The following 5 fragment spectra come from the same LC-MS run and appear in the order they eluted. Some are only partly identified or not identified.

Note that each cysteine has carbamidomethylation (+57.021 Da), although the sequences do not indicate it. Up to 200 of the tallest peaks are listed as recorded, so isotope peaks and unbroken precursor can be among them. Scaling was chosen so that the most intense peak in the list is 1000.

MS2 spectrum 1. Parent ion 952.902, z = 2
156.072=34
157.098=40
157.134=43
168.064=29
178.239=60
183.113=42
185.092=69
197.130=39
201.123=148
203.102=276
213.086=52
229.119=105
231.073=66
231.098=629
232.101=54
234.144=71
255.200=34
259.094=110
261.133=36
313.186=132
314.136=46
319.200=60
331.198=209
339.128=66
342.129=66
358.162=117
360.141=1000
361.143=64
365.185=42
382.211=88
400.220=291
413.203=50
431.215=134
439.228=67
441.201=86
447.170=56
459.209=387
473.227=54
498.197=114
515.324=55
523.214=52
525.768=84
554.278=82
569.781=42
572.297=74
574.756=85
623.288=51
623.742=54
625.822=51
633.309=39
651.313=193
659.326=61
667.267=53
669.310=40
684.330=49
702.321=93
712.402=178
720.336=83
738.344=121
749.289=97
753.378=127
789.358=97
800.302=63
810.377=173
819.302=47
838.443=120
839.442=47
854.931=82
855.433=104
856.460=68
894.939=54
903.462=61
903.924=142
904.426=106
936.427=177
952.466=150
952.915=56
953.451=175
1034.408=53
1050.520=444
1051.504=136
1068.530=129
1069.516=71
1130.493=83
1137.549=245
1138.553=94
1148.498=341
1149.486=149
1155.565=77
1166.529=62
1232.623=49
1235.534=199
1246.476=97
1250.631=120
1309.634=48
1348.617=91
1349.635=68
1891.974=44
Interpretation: TEEVLSPDGS(ph)PSKS(ph)PSK
Assignment confidence: 98%
Peak labels: y2 at 234.144 | y3 at 331.198 | y4 at 498.197 | y7 at 810.377 | y11 at 1246.476 | y11++ at 623.742 | b2 at 231.098 | b3 at 360.141 | b4 at 459.209 | b5 at 572.297 | b6 at 659.326 | y3-H2O at 313.186 | y4-H3PO4 at 400.220 | y7-H3PO4 at 712.402 | y9-H3PO4 at 936.427 | y11-H3PO4 at 1148.498 | y11-H3PO4++ at 574.756 | y12-H3PO4 at 1235.534 | y13-H3PO4 at 1348.617 | b2-H2O at 213.086 | b3-H2O at 342.129 | b4-H2O at 441.201 | b5-H2O at 554.278 | b13-H3PO4 at 1309.634 | a2 at 203.102 | a4 at 431.215 | internal SP-CO at 157.098 | internal LS-H2O at 183.113 | internal SP at 185.092 | internal LS at 201.123 | internal EV at 229.119 | internal EE at 259.094 | internal EEV at 358.162 | internal LSPD at 413.203 | b2 isotope at 232.101 | b3 isotope at 361.143

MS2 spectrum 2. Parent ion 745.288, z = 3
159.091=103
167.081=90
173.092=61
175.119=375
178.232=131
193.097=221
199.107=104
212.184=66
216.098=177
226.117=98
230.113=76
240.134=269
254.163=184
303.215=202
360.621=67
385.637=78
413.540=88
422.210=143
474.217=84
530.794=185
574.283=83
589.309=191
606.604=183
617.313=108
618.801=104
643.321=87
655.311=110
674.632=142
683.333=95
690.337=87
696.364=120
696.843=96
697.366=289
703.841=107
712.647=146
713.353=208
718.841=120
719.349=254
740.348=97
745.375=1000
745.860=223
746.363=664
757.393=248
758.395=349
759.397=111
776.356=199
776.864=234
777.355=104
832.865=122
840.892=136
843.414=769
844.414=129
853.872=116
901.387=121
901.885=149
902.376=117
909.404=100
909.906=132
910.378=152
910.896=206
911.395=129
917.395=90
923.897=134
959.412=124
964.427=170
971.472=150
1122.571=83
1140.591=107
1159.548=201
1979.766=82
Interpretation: GYS(ph)S(ph)QDAEEQDREFEKR
Assignment confidence: 60%
Runners-up: GY(ph)SS(ph)QDAEEQDREFEKR 15%; GY(ph)S(ph)SQDAEEQDREFEKR 15%
Peak labels (best match): y1 at 175.119 | y2 at 303.215 | y9++ at 618.801 | y10++ at 683.333 | y11++ at 718.841 | y12++ at 776.356 | a2 at 193.097 | y12++ isotope at 776.864

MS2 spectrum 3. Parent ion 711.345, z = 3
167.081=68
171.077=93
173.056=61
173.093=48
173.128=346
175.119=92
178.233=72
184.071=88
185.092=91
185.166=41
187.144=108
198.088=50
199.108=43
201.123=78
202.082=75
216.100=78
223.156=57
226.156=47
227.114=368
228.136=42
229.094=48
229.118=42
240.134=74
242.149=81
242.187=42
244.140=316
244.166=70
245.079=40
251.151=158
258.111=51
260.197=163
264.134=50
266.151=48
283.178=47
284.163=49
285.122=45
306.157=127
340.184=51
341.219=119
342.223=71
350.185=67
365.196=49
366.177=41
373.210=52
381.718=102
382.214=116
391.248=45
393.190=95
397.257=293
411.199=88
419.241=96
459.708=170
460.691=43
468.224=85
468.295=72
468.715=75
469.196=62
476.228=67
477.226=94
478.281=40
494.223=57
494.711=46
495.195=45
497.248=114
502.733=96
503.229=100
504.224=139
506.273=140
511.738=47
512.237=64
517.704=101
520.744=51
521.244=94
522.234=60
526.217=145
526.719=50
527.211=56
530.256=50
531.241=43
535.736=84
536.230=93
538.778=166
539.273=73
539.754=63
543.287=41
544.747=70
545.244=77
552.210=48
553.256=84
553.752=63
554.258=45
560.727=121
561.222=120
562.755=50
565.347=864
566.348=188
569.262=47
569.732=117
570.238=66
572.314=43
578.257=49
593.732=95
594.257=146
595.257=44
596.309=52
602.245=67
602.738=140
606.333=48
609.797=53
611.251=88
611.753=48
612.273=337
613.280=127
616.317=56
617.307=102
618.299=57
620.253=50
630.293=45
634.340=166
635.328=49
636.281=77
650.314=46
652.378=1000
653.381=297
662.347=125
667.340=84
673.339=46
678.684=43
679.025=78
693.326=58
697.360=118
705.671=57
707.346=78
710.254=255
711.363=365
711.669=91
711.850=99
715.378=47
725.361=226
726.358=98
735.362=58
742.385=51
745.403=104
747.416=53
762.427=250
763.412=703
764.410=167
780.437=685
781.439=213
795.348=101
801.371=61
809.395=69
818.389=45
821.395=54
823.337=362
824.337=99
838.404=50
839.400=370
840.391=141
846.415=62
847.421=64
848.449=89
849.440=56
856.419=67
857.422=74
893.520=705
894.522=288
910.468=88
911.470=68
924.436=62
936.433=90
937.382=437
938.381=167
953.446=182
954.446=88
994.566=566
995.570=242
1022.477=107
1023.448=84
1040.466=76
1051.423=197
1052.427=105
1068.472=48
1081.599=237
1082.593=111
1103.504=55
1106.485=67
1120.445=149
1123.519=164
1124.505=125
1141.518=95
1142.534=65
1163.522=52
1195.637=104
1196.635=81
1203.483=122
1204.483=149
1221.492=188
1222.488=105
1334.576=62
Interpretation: SRPSS(ph)DLNNSTLQSPAHLK
Assignment confidence: 65%
Runners-up: SRPS(ph)SDLNNSTLQSPAHLK 35%
Peak labels (best match): y2 at 260.197 | y3 at 397.257 | y4 at 468.295 | y5 at 565.347 | y5++ at 283.178 | y6 at 652.378 | y7 at 780.437 | y8 at 893.520 | y9 at 994.566 | y10 at 1081.599 | y11 at 1195.637 | b2 at 244.140 | b7 at 823.337 | b8 at 937.382 | b8++ at 469.196 | b9 at 1051.423 | b9++ at 526.217 | b10++ at 569.732 | b11++ at 620.253 | y2-H2O at 242.187 | y7-H2O at 762.427 | y7-NH3 at 763.412 | y7-H2O++ at 381.718 | y7-NH3++ at 382.214 | y16-H3PO4++ at 847.421 | y17-NH3++ at 936.433 | b2-NH3 at 227.114 | b4-NH3 at 411.199 | b5-H3PO4 at 497.248 | b6-H3PO4 at 612.273 | b7-H3PO4 at 725.361 | b8-H3PO4 at 839.400 | b9-H3PO4 at 953.446 | b9-H3PO4++ at 477.226 | b9-NH3++ at 517.704 | b10-H3PO4 at 1040.466 | b10-H2O at 1120.445 | b10-H3PO4++ at 520.744 | b10-H2O++ at 560.727 | b11-H3PO4 at 1141.518 | b11-H2O at 1221.492 | b11-H2O++ at 611.251 | b12-H2O at 1334.576 | b14-H3PO4++ at 735.362 | p-H3PO4+++ at 678.684 | p-NH3+++ at 705.671 | internal PS-H2O at 167.081 | internal NS-H2O at 184.071 | internal PS at 185.092 | internal QS-H2O at 198.088 | internal DL-CO at 201.123 | internal NS at 202.082 | internal QS at 216.100 | internal HL-CO at 223.156 | internal LN at 228.136 | internal NN at 229.094 | internal DL at 229.118 | internal LQ at 242.149 | internal HL at 251.151 | internal PAH at 306.157 | internal SPAH at 393.190 | internal PAHL at 419.241 | b9++ isotope at 526.719 | y5 isotope at 566.348 | b10++ isotope at 570.238 | b11-H2O++ isotope at 611.753 | b6-H3PO4 isotope at 613.280 | y6 isotope at 653.381 | p-H3PO4+++ isotope at 679.025 | b7-H3PO4 isotope at 726.358 | y7-NH3 isotope at 764.410 | y7 isotope at 781.439 | b7 isotope at 824.337 | y8 isotope at 894.522 | b8 isotope at 938.381 | b9-H3PO4 isotope at 954.446 | y9 isotope at 995.570 | b9 isotope at 1052.427 | y10 isotope at 1082.593 | y11 isotope at 1196.635 | b11-H2O isotope at 1222.488

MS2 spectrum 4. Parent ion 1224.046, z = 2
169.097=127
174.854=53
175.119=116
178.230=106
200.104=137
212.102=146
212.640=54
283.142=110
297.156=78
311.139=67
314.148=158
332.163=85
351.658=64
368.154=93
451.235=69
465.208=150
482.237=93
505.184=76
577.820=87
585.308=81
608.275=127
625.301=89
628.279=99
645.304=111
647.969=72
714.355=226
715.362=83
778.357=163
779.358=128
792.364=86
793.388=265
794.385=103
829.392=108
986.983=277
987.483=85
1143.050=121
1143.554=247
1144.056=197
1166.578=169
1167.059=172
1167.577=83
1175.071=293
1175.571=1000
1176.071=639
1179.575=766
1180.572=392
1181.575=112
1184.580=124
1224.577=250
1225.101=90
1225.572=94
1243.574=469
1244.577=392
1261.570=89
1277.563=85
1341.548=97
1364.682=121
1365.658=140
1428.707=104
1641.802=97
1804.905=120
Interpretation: AQNPAYFEGKPAS(ph)LDEGAM(ox)AGAR
Assignment confidence: 90%
Peak labels: y1 at 175.119 | y8 at 778.357 | y13 at 1341.548 | b2 at 200.104 | b3 at 314.148 | b5 at 482.237 | b6 at 645.304 | b7 at 792.364 | y7-CH4SO at 585.308 | y8-CH4SO at 714.355 | y13-H3PO4 at 1243.574 | y13-CH4SO at 1277.563 | y15-H3PO4 at 1428.707 | b5-NH3 at 465.208 | b6-NH3 at 628.279 | p-H3PO4++ at 1175.071 | internal NPA at 283.142 | internal PAY at 332.163 | internal PAYFE at 608.275 | y8-CH4SO isotope at 715.362 | y8 isotope at 779.358 | y13-H3PO4 isotope at 1244.577

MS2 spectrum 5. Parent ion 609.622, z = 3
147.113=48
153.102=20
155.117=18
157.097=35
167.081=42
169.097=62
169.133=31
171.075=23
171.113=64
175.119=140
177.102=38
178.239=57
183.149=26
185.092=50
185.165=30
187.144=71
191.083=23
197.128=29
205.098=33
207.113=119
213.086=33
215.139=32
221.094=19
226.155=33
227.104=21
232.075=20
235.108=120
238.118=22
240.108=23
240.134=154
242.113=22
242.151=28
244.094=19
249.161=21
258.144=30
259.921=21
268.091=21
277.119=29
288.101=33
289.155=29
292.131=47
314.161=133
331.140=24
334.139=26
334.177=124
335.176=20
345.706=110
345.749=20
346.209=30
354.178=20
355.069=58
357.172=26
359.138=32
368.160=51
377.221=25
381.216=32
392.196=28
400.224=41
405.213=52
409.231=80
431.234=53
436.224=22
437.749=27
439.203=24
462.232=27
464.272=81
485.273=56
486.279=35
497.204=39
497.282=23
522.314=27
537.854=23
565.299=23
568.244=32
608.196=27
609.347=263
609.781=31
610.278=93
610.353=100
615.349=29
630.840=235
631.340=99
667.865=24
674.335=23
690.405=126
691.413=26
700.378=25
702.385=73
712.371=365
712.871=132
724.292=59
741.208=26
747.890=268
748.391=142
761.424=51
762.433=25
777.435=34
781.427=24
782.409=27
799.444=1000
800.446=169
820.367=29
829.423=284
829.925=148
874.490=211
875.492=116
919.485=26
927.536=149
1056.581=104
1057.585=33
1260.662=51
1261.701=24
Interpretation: QS(ph)SQDDVLPSPALPHR
Assignment confidence: 45%
Runners-up: QSS(ph)QDDVLPSPALPHR 45%
Peak labels (best match): y1 at 175.119 | y3 at 409.231 | y4 at 522.314 | y6 at 690.405 | y6++ at 345.706 | y7 at 777.435 | y8 at 874.490 | y8++ at 437.749 | b6 at 741.208 | y6++ isotope at 346.209 | y6 isotope at 691.413 | y8 isotope at 875.492
Likely also present: GIYAYGFEKPSAIQQR (3+), giving b2 at 171.113 | b3 at 334.177 | b4 at 405.213 | y3 at 431.234 | y6 at 702.385 | y7 at 799.444 | y8 at 927.536 | y9 at 1056.581 | y11 at 1260.662

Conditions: Sample source (organism): Mus musculus. Experimental condition: strain: C57; material: sensorimotor cortex homogenate; treatment: monomeric alpha-synuclein (control); time: 3 months post-injection; extract: phosphopeptide enrichment (PolyMAC). The protein sample was treated with trypsin for digestion. Mass spectrometer Orbitrap Fusion Lumos, fragmentation HCD.